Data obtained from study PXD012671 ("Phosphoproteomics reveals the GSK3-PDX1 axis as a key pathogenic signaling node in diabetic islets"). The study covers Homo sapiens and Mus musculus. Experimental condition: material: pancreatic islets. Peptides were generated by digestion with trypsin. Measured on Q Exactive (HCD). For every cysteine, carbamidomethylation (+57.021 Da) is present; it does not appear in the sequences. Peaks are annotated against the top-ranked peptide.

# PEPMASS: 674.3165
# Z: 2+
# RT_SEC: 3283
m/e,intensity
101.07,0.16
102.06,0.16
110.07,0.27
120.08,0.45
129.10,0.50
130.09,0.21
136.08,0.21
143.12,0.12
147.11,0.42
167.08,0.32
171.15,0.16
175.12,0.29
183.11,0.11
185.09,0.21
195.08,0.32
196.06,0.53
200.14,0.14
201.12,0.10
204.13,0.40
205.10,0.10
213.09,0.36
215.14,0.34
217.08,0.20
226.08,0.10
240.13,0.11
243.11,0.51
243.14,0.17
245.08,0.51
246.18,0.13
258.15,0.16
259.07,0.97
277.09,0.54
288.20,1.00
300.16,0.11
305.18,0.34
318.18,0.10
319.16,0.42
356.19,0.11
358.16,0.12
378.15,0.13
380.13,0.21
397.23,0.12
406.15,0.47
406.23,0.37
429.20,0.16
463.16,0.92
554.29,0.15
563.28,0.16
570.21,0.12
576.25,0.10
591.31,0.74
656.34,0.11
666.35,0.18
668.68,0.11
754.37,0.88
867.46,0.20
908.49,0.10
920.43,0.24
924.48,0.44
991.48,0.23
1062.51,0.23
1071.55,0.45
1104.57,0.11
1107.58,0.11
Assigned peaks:
- 101.07: imm. Q
- 102.06: a_1
- 120.08: imm. F
- 129.10: y_1-18
- 130.09: y_1-17
- 136.08: imm. Y
- 147.11: y_1
- 204.13: y_2
- 205.10: int FG
- 213.09: b_2-64
- 259.07: b_2-18
- 277.09: b_2
- 305.18: y_3
- 318.18: int FGL
- 406.15: b_3-18
- 406.23: y_4
- 463.16: b_4-18
- 576.25: b_5-18
- 591.31: y_6
- 754.37: y_7
- 867.46: y_8
- 924.48: y_9
- 1071.55: y_10
Leading candidate: EM(+15.99)FGLYGQTTGK, 0.99
Formula: C59H90N14O20S
Precursor mass error: +0.6 ppm
Intensity explained: 51%
Bond coverage: 9 of 11
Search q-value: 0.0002
Residues whose order the peaks leave open: E1-M2, G7-Q8